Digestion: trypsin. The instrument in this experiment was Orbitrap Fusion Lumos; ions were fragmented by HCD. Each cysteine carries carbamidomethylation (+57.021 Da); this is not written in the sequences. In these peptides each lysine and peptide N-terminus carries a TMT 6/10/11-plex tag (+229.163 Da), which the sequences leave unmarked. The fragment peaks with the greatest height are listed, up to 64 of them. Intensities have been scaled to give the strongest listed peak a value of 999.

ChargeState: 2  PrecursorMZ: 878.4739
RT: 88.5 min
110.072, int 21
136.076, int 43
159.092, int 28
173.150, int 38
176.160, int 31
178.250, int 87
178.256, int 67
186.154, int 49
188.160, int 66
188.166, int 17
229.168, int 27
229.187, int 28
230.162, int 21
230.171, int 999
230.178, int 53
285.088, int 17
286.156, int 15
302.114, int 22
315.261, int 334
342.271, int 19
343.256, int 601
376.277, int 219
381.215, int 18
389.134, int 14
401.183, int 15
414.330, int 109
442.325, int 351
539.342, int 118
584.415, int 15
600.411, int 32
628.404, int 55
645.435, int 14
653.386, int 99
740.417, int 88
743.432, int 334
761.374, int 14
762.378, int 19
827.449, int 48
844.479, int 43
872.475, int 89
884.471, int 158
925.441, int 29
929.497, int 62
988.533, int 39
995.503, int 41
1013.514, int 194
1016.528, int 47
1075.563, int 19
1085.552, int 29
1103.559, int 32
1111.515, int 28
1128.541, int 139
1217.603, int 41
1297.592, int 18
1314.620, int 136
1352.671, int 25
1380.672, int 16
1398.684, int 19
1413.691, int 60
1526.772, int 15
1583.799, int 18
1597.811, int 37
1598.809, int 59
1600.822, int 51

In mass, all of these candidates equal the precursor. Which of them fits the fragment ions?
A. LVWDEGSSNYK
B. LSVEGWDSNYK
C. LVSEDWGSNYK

(A)

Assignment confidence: confident
Annotation: 376.277 = y1+, 539.342 = y2+, 653.386 = y3+, 740.417 = y4+, 827.449 = y5+, 884.471 = y6+, 1013.514 = y7+, 1128.541 = y8+, 1314.620 = y9+, 1413.691 = y10+, 343.256 = b1+, 442.325 = b2+, 628.404 = b3+, 743.432 = b4+, 872.475 = b5+, 929.497 = b6+, 1016.528 = b7+, 1103.559 = b8+, 1217.603 = b9+, 1380.672 = b10+, 995.503 = y7-H2O+, 1111.515 = y8-NH3+, 1297.592 = y9-NH3+, 1085.552 = b8-H2O+, 315.261 = a1+, 414.330 = a2+, 600.411 = a3+, 844.479 = a5+, 988.533 = a7+, 1075.563 = a8+, 1352.671 = a10+, 286.156 = VW internal, 302.114 = WD internal, 389.134 = DEGS internal, 401.183 = VWD internal, 136.076 = imm(Y), 159.092 = imm(W), 230.171 = cleaved tag